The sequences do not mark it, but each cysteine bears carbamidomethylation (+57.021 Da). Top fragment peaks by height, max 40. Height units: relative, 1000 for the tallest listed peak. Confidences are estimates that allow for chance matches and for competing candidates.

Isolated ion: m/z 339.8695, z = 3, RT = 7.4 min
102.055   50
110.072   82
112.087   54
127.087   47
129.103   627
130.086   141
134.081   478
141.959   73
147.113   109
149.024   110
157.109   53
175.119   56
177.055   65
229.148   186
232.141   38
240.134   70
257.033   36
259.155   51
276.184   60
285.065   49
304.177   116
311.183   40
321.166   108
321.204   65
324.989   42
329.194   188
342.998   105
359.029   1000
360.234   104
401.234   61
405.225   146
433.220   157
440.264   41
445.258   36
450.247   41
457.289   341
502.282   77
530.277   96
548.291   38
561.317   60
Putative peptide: RFEKPGRK
Confidence in the match: near certain, 99%
Formula: C45H76N16O11 | Matched intensity: 42% | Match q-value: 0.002 | Observed mass: 1016.587 Da
Assignments:
  102.06 immonium E
  112.09 immonium R-17
  129.10 y1-18
  130.09 y1-17
  147.11 y1
  229.15 y4^2
  276.18 a2
  304.18 b2
  311.18 int. PGR
  360.23 y3
  405.23 a3
  433.22 b3
  440.26 y4-17
  457.29 y4
  561.32 b4

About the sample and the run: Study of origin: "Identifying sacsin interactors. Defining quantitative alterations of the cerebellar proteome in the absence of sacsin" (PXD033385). The study covers Homo sapiens and Mus musculus. Sample details: strain: SH-SY5Y; material: SH-SY5Y cells differentiated into neurons; genotype: SACS knockout; treatment: anti-sacsin immunoprecipitation; extract: sacsin immunoprecipitation eluate; method: Q Exactive HF. Proteolytic enzyme: trypsin. The spectra were recorded with HCD fragmentation.